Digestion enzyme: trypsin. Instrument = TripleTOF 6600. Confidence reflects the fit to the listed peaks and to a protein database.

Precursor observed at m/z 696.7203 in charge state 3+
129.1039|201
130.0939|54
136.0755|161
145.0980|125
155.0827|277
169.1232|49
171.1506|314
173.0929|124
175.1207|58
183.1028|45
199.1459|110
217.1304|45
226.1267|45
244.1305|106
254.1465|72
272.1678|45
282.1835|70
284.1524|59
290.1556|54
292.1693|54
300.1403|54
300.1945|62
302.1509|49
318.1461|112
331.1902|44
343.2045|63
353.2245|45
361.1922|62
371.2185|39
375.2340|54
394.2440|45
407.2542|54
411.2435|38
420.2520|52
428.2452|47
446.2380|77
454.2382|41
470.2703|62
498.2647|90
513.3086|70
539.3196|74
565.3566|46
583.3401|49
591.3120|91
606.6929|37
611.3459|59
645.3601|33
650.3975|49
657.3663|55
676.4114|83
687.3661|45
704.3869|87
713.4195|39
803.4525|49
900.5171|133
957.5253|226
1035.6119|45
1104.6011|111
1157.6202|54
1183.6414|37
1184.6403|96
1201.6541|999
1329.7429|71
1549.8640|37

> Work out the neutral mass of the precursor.
Result 2087.139 Da; calc: (m/z − 1.00728) × 3.

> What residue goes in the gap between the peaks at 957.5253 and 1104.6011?
The peaks are 147.0758 apart, matching phenylalanine (F) with residue mass 147.0684.

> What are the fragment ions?
175.1207 = y_1; 375.2340 = y_3; 591.3120 = y_5; 704.3869 = y_6; 803.4525 = y_7; 900.5171 = y_8; 957.5253 = y_9; 1104.6011 = y_10; 1201.6541 = y_11; 1329.7429 = y_12; 1549.8640 = y_14; 199.1459 = b_2; 300.1945 = b_3; 539.3196 = b_6; 244.1305 = y_4-NH3++; 687.3661 = y_6-NH3; 470.2703 = y_9-H2O++; 1183.6414 = y_11-H2O; 1184.6403 = y_11-NH3; 282.1835 = b_3-H2O; 353.2245 = b_4-H2O; 171.1506 = a_2; 145.0980 = TA-CO internal; 155.0827 = PG internal; 173.0929 = TA internal; 302.1509 = PFG internal; 318.1461 = PGY internal; 446.2380 = PGYK internal; 136.0755 = Y immonium

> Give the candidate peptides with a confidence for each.
VVTAAPGYKPFGPVLSETVR (99%)

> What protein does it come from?
3-oxoacyl-(Acyl-carrier-protein) synthase (Cgl0836, Q8NS46), residues 1759 to 1778.

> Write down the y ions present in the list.
y1, y3, y5, y6, y7, y8, y9, y10, y11, y12 and y14.

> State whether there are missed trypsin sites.
No site was missed.